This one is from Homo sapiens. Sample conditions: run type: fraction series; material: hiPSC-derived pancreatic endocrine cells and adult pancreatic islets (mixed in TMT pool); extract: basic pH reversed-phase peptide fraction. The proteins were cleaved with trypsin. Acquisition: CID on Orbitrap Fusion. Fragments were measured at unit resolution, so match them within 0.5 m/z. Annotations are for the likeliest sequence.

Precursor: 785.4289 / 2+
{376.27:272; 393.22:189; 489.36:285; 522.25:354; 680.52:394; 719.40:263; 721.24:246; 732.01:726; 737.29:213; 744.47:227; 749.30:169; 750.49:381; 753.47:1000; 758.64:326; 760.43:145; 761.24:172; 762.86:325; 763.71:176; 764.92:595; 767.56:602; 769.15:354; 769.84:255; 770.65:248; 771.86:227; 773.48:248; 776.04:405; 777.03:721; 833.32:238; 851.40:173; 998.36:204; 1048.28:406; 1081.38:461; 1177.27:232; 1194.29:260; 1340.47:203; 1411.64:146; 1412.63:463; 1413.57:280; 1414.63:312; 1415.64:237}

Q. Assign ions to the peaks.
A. y1 376.27 | b1 393.22 | y2 489.36 | b2 522.25 | y4 719.40 | b4 737.29 | parent-H2O++ 776.04 | b5-H2O or y5 833.32 | b5 851.40 | b7 1081.38

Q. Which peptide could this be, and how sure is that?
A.
1. (+229.16)-YESQNTELK(+229.16), 99%

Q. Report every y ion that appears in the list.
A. y1, y2 and y4.

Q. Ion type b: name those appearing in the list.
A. b1, b2, b4, b5 and b7.

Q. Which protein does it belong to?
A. Zinc finger protein 768 (ZNF768, Q9H5H4), residues 149 to 157.

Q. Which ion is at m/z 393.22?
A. mz=393.22; ion=b1; description=the first residue (Y), charge 1+